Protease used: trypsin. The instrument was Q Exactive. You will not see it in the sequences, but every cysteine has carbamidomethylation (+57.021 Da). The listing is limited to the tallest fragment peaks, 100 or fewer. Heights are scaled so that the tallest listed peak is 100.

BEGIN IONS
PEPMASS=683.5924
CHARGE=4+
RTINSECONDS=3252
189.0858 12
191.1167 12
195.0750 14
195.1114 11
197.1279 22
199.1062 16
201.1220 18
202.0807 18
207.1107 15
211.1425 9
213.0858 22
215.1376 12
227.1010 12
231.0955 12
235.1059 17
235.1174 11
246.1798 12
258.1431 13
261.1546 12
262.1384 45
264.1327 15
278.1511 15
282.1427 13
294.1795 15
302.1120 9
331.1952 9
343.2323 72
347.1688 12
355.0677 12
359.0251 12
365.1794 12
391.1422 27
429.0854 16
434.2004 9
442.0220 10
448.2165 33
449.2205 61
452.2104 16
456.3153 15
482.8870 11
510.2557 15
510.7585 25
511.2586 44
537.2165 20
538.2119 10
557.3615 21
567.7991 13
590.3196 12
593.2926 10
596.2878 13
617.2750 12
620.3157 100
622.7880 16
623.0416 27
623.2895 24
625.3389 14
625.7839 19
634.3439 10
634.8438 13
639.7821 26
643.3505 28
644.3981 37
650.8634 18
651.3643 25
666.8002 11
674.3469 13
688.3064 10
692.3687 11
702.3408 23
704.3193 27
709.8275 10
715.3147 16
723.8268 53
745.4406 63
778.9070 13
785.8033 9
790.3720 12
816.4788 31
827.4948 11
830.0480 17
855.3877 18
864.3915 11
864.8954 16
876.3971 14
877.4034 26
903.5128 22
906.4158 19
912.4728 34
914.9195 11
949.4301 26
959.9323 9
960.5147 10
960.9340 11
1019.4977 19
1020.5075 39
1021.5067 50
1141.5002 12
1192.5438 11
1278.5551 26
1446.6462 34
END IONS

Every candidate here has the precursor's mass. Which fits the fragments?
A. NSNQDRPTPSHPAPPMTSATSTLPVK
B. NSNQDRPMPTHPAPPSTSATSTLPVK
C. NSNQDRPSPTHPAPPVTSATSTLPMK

B, namely NSNQDRPMPTHPAPPSTSATSTLPVK.

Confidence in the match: very high
Fragment assignments: {"246.1798": "y2", "343.2323": "y3", "456.3153": "y4", "557.3615": "y5", "644.3981": "y6", "745.4406": "y7", "816.4788": "y8", "903.5128": "y9", "643.3505": "y13(2+)", "202.0807": "b2", "715.3147": "b6", "1141.5002": "b10", "1278.5551": "b11", "639.7821": "b11(2+)", "688.3064": "b12(2+)", "1446.6462": "b13", "723.8268": "b13(2+)", "482.8870": "b13(3+)", "864.3915": "b16(2+)", "914.9195": "b17(2+)", "634.3439": "y13-H2O(2+)", "855.3877": "b16-H2O(2+)", "949.4301": "b18-H2O(2+)", "264.1327": "internal-PPS-H2O", "282.1427": "internal-PPS", "634.8438": "y13-H2O(2+) isotope", "864.8954": "b16(2+) isotope"}